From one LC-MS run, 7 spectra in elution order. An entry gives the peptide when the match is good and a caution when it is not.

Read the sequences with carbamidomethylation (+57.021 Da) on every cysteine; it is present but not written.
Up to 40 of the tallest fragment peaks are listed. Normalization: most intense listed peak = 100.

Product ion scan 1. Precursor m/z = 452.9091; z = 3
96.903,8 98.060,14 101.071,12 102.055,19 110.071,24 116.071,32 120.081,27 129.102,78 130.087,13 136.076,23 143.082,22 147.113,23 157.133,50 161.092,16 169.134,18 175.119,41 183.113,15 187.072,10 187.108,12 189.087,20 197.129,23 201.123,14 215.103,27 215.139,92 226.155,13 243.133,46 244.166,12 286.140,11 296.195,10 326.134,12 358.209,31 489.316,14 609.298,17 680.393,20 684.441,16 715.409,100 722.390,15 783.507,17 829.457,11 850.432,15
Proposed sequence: LEVDANPESVKR - fairly confident, 90%
Modified residues: none
Bond coverage: 5 of 11
Precursor neutral mass: 1355.705 Da
Peak assignments:
175.119	y1
489.316	y4
715.409	y6
358.209	y6^2
829.457	y7
243.133	b2
215.139	a2
286.140	internal-VDA
102.055	Imm-E

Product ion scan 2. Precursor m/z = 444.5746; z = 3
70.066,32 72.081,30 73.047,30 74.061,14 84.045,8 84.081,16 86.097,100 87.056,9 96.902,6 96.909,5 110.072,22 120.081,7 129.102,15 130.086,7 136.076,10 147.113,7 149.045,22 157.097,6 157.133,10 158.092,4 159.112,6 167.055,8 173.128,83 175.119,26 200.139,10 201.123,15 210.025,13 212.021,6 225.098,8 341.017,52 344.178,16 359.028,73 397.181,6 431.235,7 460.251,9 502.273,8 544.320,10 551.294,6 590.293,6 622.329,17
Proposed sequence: SIATSHIAAAAYR - fairly confident, 90%
Modified residues: none
Bond coverage: 4 of 12
Precursor neutral mass: 1330.702 Da
Peak assignments:
175.119	y1
551.294	y5
622.329	y6
201.123	b2
158.092	y1-NH3
173.128	a2
397.181	internal-ATSH
74.061	Imm-T
86.097	Imm-L/I
110.072	Imm-H
136.076	Imm-Y

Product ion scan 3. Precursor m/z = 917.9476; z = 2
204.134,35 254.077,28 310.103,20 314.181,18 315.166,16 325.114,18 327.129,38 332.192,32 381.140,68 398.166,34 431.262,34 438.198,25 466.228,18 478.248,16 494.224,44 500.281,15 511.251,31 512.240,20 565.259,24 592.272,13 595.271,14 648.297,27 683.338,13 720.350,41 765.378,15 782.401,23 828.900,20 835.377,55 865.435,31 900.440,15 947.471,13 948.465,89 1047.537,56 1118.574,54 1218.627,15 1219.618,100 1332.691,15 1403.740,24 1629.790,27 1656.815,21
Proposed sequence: (ac)-M(ox)QDAITAVINSSDVQGK - fairly confident, 90%
Modified residues: acetylation on the N-terminus and oxidation on M1
Bond coverage: 6 of 16
Precursor neutral mass: 1833.881 Da
Peak assignments:
204.134	y2
332.192	y3
431.262	y4
720.350	y7
947.471	y9
1218.627	y12
314.181	y3-H2O
315.166	y3-NH3

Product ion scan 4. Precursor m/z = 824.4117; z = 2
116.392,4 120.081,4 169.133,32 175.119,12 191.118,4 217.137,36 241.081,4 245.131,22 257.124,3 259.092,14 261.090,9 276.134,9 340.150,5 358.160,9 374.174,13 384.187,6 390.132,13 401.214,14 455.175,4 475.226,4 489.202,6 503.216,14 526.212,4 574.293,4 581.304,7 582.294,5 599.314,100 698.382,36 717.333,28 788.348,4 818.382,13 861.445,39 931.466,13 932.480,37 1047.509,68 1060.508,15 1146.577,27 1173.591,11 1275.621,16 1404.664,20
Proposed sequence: AFGAQLELTPGAEGMR - fairly confident, 90%
Modified residues: none
Bond coverage: 7 of 15
Precursor neutral mass: 1646.809 Da
Peak assignments:
175.119	y1
717.333	y7
818.382	y8
931.466	y9
1060.508	y10
1173.591	y11
276.134	b3
475.226	b5
191.118	a2
120.081	Imm-F

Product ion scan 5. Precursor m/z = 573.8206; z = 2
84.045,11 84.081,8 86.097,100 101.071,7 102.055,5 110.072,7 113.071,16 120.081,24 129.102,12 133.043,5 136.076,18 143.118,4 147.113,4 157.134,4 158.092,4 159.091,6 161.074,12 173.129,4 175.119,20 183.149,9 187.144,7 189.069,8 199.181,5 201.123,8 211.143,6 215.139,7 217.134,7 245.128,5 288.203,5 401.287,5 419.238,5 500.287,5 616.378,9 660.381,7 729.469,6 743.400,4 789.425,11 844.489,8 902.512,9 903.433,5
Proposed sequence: FPLEIQPFR - confident, 99%
Modified residues: none
Bond coverage: 6 of 8
Precursor neutral mass: 1145.627 Da
Peak assignments:
175.119	y1
419.238	y3
660.381	y5
789.425	y6
902.512	y7
500.287	y8^2
245.128	b2
158.092	y1-NH3
217.134	a2
183.149	internal-PL-CO
211.143	internal-PL
84.045	Imm-E-H2O
86.097	Imm-L/I
101.071	Imm-Q
102.055	Imm-E
120.081	Imm-F

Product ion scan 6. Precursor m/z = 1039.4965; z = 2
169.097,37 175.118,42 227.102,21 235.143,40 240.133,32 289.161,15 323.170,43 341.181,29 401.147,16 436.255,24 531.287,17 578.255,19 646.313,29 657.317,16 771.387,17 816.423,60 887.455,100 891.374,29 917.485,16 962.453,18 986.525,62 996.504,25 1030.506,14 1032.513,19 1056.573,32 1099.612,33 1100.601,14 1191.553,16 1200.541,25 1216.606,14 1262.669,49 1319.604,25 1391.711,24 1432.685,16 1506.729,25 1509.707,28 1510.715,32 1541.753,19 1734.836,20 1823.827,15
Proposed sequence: QAVEAFIEEVSQQSEIDR - tentative, 60%; alternatively another sequence or form - tentative, 40%
Precursor neutral mass: 2076.978 Da
Peak assignments:
175.118	y1
962.453	y8
1319.604	y11
1432.685	y12
646.313	b6
1030.506	precursor-H2O^2

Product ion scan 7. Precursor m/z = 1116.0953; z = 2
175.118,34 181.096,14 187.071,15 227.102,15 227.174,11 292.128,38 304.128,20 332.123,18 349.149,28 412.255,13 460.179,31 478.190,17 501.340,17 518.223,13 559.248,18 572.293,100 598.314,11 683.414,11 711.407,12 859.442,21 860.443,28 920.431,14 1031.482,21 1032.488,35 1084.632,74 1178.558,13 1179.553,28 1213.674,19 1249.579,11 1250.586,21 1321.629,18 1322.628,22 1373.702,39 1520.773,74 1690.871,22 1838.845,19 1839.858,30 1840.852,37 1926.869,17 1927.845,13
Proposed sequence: LLGQEGIFCEPASAASVAGLLK - fairly confident, 90%
Modified residues: only the fixed ones
Bond coverage: 9 of 21
Precursor neutral mass: 2230.176 Da
Peak assignments:
501.340	y5
1084.632	y12
1213.674	y13
1373.702	y14
1520.773	y15
1690.871	y17
227.174	b2
412.255	b4
598.314	b6
711.407	b7

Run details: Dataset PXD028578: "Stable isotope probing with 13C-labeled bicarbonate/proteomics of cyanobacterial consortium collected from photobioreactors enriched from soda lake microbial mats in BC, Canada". Recorded for this sample: organism: cyanobacterial consortium (Candidatus Phormidium alkaliphilum with heterotrophic bacteria); material: cell pellet; treatment: 13C-bicarbonate (2% 13C); setting: stirred photobioreactor, 16:8 h light:dark. Digestion was done with trypsin. Fragmentation: HCD; instrument: Q Exactive.